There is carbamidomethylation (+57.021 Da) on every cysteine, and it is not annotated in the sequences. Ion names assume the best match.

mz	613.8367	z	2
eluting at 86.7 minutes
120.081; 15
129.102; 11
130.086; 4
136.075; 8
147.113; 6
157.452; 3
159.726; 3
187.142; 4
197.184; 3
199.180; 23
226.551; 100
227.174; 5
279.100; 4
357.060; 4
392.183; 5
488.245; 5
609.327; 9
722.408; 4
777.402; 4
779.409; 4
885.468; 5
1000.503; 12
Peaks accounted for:
* 147.11 = y1 +K
* 609.33 = y5
* 722.41 = y6 +I
* 885.47 = y7 +Y
* 1000.50 = y8 +D
* 227.17 = b2 +LL
* 129.10 = y1-H2O
* 130.09 = y1-NH3
* 199.18 = a2
* 392.18 = int(LDY)
* 136.08 = imm. Y
Interpretation: LLDYIYDALK
Posterior probability: 0.99
Chemical formula: C59H91N11O17; Error: -0.5 ppm; Bond coverage: 5 of 9; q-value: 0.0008; Observed mass: 1225.659 Da

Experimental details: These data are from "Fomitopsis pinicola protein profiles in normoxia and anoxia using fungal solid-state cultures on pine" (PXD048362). The biological source of the sample is Fomitopsis pinicola. The enzyme used for digestion was trypsin. MS instrument: Orbitrap Exploris 480.